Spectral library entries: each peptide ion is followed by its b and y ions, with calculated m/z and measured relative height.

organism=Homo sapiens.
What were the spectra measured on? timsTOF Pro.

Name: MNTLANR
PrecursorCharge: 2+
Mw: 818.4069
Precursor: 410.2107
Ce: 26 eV
ms2:
  347.138: 0.13  # b3
  360.199: 0.58  # y3
  473.283: 0.37  # y4
  574.331: 0.98  # y5
  688.374: 1.00  # y6

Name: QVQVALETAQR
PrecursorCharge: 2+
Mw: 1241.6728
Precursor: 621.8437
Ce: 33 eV
ms2:
  228.134: 0.10  # b2
  356.193: 0.18  # b3
  374.215: 0.12  # y3
  455.261: 0.11  # b4
  475.262: 0.24  # y4
  526.298: 0.09  # b5
  604.305: 0.61  # y5
  639.382: 0.10  # b6
  717.389: 0.92  # y6
  768.425: 0.12  # b7
  788.426: 0.85  # y7
  869.473: 0.11  # b8
  887.495: 1.00  # y8
  1015.553: 0.53  # y9
  1114.621: 0.10  # y10

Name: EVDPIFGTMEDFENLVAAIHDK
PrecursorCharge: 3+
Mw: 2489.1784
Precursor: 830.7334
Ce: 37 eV
ms2:
  399.199: 0.33  # y3
  441.198: 1.00  # b4
  554.282: 0.79  # b5
  583.320: 0.57  # y5
  654.357: 0.95  # y6
  701.350: 0.89  # b6
  753.425: 0.16  # y7
  758.372: 0.42  # b7
  859.420: 0.46  # b8
  866.509: 0.49  # y8
  895.425: 0.70  # y16²⁺
  968.959: 0.43  # y17²⁺
  980.552: 0.33  # y9
  1074.027: 0.46  # y19²⁺
  1109.595: 0.35  # y10
  1131.541: 0.49  # y20²⁺
  1256.663: 0.15  # y11

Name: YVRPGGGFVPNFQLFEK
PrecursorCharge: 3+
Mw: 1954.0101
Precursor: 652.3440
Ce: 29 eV
ms2:
  344.182: 0.13  # b7²⁺
  419.240: 0.23  # b3
  423.224: 0.17  # y3
  467.251: 0.28  # b9²⁺
  511.769: 1.00  # y8²⁺
  515.777: 0.29  # b10²⁺
  536.308: 0.22  # y4
  561.303: 0.18  # y9²⁺
  664.366: 0.18  # y5
  687.357: 0.12  # b7
  766.904: 0.20  # b14²⁺
  811.435: 0.14  # y6
  834.426: 0.88  # b8
  925.478: 0.15  # y7
  933.494: 0.37  # b9
  1022.531: 0.39  # y8
  1144.590: 0.10  # b11

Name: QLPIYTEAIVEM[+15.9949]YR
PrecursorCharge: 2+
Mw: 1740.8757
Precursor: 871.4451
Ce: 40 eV
ms2:
  452.287: 0.48  # b4
  614.260: 0.79  # y4
  615.350: 0.32  # b5
  713.329: 1.00  # y5
  826.413: 0.31  # y6
  897.450: 0.25  # y7
  1026.492: 0.60  # y8
  1029.562: 0.50  # b9
  1127.540: 0.64  # y9
  1290.604: 0.51  # y10
  1500.740: 0.40  # y12

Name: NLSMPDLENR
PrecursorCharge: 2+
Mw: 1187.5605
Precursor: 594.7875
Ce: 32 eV
ms2:
  228.134: 0.36  # b2
  289.162: 0.46  # y2
  418.204: 0.10  # y3
  531.289: 0.37  # y4
  646.315: 0.20  # y5
  743.368: 0.68  # y6
  874.409: 0.29  # y7
  961.441: 1.00  # y8

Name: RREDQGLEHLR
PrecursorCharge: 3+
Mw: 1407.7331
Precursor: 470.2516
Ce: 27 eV
ms2:
  221.630: 0.46  # b3²⁺
  279.143: 1.00  # b4²⁺
  288.203: 0.22  # y2
  425.262: 0.25  # y3
  428.225: 0.28  # b7²⁺
  442.252: 0.17  # b3
  492.746: 0.45  # b8²⁺
  554.305: 0.37  # y4
  557.279: 0.38  # b4
  561.276: 0.29  # b9²⁺
  617.818: 0.23  # b10²⁺
  626.823: 0.18  # y10²⁺
  667.389: 0.19  # y5
  724.410: 0.23  # y6
  742.359: 0.28  # b6
  852.469: 0.33  # y7
  855.443: 0.30  # b7
  967.496: 0.11  # y8
  984.486: 0.03  # b8
  1096.538: 0.03  # y9